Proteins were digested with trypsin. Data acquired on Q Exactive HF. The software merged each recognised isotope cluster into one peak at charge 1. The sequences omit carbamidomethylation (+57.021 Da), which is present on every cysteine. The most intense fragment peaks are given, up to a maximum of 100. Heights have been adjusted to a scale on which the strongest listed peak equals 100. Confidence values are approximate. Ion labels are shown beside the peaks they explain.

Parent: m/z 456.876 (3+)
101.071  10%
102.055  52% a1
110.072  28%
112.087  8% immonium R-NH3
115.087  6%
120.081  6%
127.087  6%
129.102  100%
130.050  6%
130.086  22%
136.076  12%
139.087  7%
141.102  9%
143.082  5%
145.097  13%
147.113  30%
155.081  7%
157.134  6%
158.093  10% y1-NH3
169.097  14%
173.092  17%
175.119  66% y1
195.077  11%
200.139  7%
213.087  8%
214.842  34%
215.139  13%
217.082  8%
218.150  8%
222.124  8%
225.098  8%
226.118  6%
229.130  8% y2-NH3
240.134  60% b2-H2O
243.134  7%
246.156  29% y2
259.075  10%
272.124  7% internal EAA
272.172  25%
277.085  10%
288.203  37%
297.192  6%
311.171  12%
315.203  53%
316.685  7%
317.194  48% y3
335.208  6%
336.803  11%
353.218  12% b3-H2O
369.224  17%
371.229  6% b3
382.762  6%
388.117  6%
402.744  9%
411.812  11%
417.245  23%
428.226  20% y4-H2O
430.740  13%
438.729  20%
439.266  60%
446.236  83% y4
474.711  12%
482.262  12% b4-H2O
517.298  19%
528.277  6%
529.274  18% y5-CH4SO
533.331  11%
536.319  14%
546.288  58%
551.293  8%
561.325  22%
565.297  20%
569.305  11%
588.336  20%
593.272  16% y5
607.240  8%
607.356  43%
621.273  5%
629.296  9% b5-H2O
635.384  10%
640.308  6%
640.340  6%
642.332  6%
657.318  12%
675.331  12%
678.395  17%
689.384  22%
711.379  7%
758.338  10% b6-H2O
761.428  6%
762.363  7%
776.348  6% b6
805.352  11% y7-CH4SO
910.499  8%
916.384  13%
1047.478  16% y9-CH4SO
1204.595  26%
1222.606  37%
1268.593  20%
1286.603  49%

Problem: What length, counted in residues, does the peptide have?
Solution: It has 11 residues.

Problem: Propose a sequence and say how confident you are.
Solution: {"EKLEM[+15.9949]EM[+15.9949]EAAR": "firm, 99%"}

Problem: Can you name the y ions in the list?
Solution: y1, y2, y3, y4 and y5.

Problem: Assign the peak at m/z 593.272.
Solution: The peak at m/z 593.272 is the ion y5, which here means the last 5 residues (MEAAR), charge 1+.

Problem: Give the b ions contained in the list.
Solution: b3 and b6.

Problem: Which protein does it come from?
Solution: Non-POU domain-containing octamer-binding protein (NONO, Q15233), residues 294 to 304.